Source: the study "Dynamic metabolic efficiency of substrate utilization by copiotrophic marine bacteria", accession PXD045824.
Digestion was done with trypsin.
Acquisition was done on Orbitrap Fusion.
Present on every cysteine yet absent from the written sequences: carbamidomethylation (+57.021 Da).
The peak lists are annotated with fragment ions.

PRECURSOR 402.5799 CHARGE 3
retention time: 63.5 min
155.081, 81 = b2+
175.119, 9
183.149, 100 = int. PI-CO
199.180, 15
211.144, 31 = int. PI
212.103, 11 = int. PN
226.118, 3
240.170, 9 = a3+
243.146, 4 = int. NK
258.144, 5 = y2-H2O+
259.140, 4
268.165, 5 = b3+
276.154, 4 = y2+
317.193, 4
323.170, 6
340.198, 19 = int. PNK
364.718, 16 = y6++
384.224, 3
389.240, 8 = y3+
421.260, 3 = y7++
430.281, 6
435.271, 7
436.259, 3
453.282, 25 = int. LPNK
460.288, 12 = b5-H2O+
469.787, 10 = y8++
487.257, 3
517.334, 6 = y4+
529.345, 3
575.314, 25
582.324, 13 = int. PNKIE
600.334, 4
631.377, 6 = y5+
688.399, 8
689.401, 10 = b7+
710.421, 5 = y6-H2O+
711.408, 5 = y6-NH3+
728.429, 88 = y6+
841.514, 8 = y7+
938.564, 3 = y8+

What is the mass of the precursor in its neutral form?
The calculation (m/z − 1.00728) × 3 returns 1204.718 Da.

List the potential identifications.
- GPIPLPNKIEK | 99%